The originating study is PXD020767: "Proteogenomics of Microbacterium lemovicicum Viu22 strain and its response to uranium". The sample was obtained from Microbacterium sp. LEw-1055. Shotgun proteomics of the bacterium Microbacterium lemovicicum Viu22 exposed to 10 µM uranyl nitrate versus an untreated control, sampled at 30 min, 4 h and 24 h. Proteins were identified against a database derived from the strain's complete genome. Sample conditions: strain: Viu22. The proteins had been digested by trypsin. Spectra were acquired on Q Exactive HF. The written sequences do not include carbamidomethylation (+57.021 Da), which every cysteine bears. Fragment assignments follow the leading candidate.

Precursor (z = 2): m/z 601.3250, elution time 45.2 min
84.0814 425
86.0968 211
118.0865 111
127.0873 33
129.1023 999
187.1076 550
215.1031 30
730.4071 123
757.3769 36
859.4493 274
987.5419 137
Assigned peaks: y(1)+ 118.09 | y(6)+ 730.41 | y(7)+ 859.45 | y(8)+ 987.54 | b(2)+ 215.10 | a(2)+ 187.11 | imm. K-NH3 84.08 | imm. L/I 86.10
Putative peptide: DVKEVRDELV (90%)
Mass error: +0.4 ppm
Intensity explained: 64%
Backbone bonds with an ion: 4 of 9
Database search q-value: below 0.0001
Neutral mass: 1200.635 Da